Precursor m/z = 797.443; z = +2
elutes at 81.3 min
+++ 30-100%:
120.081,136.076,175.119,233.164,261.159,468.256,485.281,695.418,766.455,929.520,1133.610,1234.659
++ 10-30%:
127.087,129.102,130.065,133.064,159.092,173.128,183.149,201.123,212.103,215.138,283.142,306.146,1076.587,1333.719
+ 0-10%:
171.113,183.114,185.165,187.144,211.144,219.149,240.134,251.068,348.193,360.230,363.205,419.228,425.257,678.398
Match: LFVTGFYAPLPNVR (0.99)
Mods: none | Explained intensity: 85% | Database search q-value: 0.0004
Assignments:
120.08,imm(F)
136.08,imm(Y)
173.13,int VT-CO
175.12,y1
183.11,int VT-H2O
183.15,int PL-CO
201.12,int VT
211.14,int PL
212.10,int PN
233.16,a2
261.16,b2
306.15,int TGF
348.19,int FVT
360.23,b3
468.26,y4-NH3
485.28,y4
678.40,y6-NH3
695.42,y6
766.46,y7
929.52,y8
1076.59,y9
1133.61,y10
1234.66,y11
1333.72,y12

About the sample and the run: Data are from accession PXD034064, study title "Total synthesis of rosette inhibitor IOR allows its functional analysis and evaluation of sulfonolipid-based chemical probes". Enzymatic digestion was performed using trypsin.